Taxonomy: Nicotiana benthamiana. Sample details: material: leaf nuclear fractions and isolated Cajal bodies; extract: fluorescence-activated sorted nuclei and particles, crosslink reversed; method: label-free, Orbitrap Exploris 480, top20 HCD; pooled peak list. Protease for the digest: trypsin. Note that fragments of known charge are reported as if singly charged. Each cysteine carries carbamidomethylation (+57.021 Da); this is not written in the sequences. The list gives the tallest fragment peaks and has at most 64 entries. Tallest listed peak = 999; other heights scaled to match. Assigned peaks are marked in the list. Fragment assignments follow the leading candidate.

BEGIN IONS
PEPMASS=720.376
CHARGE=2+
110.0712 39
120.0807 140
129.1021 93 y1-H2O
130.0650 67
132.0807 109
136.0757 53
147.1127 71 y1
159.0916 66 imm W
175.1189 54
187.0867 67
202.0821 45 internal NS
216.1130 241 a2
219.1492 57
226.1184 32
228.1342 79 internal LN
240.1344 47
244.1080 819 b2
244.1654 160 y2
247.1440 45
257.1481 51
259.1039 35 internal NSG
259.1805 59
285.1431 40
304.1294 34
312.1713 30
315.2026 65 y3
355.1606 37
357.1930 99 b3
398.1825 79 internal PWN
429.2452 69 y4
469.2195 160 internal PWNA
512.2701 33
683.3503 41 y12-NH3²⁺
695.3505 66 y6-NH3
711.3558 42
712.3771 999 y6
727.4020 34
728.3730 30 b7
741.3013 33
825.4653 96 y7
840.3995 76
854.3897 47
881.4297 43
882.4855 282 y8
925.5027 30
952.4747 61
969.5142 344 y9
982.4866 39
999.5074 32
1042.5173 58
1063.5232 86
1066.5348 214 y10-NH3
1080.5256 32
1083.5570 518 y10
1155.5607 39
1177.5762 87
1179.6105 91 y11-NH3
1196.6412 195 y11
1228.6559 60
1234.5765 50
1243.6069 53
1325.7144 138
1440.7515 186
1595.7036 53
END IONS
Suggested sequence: GWLNSGLPWNAPK
Probability: 99%
Modified residues: none; Matched intensity: 69%; Backbone bonds with an ion: 10 of 12; Measured neutral mass: 1438.737 Da